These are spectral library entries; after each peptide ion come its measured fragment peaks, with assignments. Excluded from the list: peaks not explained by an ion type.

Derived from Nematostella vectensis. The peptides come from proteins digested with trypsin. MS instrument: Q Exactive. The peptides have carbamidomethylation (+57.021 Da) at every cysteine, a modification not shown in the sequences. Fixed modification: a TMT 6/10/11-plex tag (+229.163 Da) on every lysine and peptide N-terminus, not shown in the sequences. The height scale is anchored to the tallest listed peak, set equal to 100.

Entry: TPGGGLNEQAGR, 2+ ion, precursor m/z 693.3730
101.070 (3) [immonium Q]
112.086 (3) [immonium R-NH3]
158.091 (6) [y_1-NH3]
175.117 (15) [y_1]
215.112 (3) [y_2-NH3]
230.170 (73) [cleaved tag]
232.140 (3) [y_2]
244.090 (3) [internal-NE]
286.149 (3) [y_3-NH3]
303.175 (3) [y_3]
303.222 (36) [a_1]
331.217 (63) [b_1]
431.236 (12) [y_4]
496.249 (3) [internal-PGGGLN]
528.264 (7) [y_11^2]
599.334 (9) [b_5]
674.322 (4) [y_6]
712.417 (8) [b_6]
826.461 (5) [b_7]
901.442 (5) [y_9]
955.501 (7) [b_8]
958.466 (10) [y_10]
1037.514 (3) [y_11-H2O]
1038.490 (8) [y_11-NH3]
1055.520 (100) [y_11]
1083.569 (3) [b_9]
Conf.: 99%